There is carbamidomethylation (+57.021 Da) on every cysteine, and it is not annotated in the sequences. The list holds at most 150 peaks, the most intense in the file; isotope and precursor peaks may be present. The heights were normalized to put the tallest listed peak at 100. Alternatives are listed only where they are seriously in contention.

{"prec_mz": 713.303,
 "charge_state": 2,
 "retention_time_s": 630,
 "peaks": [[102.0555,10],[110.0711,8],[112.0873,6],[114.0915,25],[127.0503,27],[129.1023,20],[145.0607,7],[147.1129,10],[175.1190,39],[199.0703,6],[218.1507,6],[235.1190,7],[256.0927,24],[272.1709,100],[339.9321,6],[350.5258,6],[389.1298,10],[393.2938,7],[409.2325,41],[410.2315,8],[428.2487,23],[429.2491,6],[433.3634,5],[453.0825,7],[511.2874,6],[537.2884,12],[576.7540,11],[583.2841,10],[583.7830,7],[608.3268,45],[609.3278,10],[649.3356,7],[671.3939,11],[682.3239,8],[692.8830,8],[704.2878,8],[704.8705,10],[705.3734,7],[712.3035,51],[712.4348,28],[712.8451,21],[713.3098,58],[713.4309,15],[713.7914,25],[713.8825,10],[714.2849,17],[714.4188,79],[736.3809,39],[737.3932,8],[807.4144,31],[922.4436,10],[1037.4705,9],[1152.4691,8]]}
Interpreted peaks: 175.1190 y1, 272.1709 y2, 409.2325 y3, 537.2884 y4, 608.3268 y5, 736.3809 y6, 807.4144 y7, 922.4436 y8, 1037.4705 y9, 576.7540 y10 2+, 145.0607 b2, 389.1298 b4, 127.0503 b2-H2O, 256.0927 b3-H2O, 704.2878 prec-H2O 2+, 235.1190 internal-HP, 102.0555 imm. E, 110.0711 imm. H, 112.0873 imm. R-NH3, 609.3278 y5 M+1
First choice: GSEDDDAQAQHPR (prob. 0.99)
Theoretical neutral mass: 1424.5916 Da | Stretches of unproven order: G1-S2

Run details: Organism(s): Homo sapiens. Sample conditions: strain: LoVo. Cleaved with trypsin. For these spectra the fragmentation method was HCD.